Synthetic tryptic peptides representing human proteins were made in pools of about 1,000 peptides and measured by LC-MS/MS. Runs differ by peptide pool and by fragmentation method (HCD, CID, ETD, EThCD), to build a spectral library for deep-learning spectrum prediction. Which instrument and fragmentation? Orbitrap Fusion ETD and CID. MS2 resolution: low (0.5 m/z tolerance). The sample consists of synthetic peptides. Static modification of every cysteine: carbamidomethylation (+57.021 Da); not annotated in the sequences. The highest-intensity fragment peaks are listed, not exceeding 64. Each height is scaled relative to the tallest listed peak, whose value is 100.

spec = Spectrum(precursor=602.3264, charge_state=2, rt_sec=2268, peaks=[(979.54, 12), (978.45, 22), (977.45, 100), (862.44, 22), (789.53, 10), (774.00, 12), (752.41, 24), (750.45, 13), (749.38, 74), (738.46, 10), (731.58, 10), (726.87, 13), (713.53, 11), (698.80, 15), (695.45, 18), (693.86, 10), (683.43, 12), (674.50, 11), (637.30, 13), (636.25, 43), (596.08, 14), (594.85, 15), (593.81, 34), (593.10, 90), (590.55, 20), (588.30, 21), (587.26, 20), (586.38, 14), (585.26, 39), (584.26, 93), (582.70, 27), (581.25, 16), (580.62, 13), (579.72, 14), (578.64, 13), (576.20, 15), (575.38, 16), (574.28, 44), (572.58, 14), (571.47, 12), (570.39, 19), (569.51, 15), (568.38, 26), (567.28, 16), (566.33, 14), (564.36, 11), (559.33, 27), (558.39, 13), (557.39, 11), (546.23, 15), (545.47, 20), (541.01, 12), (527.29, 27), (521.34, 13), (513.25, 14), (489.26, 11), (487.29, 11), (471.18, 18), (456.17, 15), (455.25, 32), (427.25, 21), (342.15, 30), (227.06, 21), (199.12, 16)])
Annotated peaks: 521.34 -> y5 | 636.25 -> y6 +D | 749.38 -> y7 +I | 862.44 -> y8 +I | 977.45 -> y9 +D | 489.26 -> y9²⁺ | 227.06 -> b2 +LL | 342.15 -> b3 +D | 455.25 -> b4 +I | 568.38 -> b5 +I | 683.43 -> b6 +D | 752.41 -> b7-H2O | 199.12 -> a2 | 427.25 -> a4 | 593.10 -> p-H2O²⁺ | 637.30 -> y6 isotope | 750.45 -> y7 isotope | 978.45 -> y9 isotope
Sequence: LLDIIDSESAK (99%)
Modifications: none
Calculated mass: 1202.6394 Da
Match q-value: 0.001
Precursor neutral mass: 1202.638 Da
Specificity: one end was not made by the enzyme
Residues the ladder does not order: S7-K11